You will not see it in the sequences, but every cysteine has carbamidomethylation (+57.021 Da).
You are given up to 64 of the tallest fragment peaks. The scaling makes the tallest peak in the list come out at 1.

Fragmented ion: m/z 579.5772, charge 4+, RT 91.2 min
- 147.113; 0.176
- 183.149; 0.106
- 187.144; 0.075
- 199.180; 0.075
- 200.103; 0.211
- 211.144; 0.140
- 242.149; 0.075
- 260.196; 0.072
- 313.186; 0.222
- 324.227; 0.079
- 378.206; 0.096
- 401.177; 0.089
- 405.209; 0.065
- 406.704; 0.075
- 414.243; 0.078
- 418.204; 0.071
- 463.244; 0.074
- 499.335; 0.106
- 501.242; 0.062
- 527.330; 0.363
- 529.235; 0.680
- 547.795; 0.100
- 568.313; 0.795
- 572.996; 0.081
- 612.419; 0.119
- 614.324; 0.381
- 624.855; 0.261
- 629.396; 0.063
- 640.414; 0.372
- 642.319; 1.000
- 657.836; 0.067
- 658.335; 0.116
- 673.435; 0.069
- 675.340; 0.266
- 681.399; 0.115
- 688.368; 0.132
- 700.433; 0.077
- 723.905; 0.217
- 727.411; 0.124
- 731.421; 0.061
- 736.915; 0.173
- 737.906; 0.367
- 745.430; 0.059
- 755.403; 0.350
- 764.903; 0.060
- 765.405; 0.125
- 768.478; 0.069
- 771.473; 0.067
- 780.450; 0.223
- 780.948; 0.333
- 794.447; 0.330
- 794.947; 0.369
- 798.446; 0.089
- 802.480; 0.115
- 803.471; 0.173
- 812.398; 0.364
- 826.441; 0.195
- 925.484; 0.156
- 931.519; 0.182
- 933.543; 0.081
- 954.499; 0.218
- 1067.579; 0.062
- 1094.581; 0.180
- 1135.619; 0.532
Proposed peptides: {"RDEQILAQLLPLLHGNVNGSK": "99%"}
Mods: none
Elemental formula: C101H171N31O31
Theoretical neutral mass: 2314.2757 Da
Error: +1.7 ppm
Explained intensity: 62%
Backbone bonds with an ion: 13 of 20
Protein: Chromatin assembly factor 1 subunit A (CHAF1A, Q13111)
Species: Homo sapiens
Stretches of unproven order: R1-E3, P11-L12, G15-V17, N18-S20
Marked peaks:
- 147.113: y1
- 183.149: int. LP-CO
- 200.103: int. AQ
- 211.144: int. LP
- 242.149: int. QI
- 313.186: int. LAQ
- 324.227: int. LLP
- 378.206: b6 2+
- 401.177: b3
- 405.209: y4
- 406.704: y8 2+
- 463.244: y9 2+
- 501.242: a4
- 529.235: b4
- 568.313: y11 2+
- 614.324: a5
- 624.855: y12 2+
- 642.319: b5
- 675.340: y7
- 681.399: y13 2+
- 727.411: a6
- 736.915: y14-NH3 2+
- 745.430: y14 2+
- 755.403: b6
- 780.948: y15 2+
- 798.446: a7
- 812.398: y8
- 826.441: b7
- 925.484: y9
- 954.499: b8
- 1067.579: b9
- 1135.619: y11

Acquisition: The sample comes from Homo sapiens. Recorded for this sample: strain: NB4; material: cells; medium: RPMI-1640; method: label-free nanoLC-MS/MS, Q Exactive, Top10 HCD. Proteins were subjected to digestion with trypsin. Fragmentation type: HCD.